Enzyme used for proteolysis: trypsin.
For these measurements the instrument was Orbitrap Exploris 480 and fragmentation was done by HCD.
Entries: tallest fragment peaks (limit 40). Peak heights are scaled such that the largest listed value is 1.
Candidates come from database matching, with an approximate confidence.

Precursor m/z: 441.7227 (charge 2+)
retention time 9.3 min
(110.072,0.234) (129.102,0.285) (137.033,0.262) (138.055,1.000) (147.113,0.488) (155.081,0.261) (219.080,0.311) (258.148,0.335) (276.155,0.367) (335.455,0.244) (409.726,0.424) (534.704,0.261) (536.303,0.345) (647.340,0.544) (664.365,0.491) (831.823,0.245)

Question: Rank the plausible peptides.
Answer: AM[Oxidation]QFIEK
Chance of being right: 0.99

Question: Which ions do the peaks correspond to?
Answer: y5-NH3 (647.340) | y5 (664.365) | y1 (147.113) | precursor-CH4SO²⁺ (409.726) | y2 (276.155) | y4 (536.303) | y2-H2O (258.148) | b2 (219.080) | y1-H2O (129.102) | b2-CH4SO (155.081)

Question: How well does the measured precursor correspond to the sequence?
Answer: The expected m/z is 441.7231, making the error -1.0 ppm.

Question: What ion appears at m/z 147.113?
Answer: Assignment for m/z 147.113: y1, i.e. the last residue (K), charge 1+.

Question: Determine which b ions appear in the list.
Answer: b2.

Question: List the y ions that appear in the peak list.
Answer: y1, y2, y4 and y5.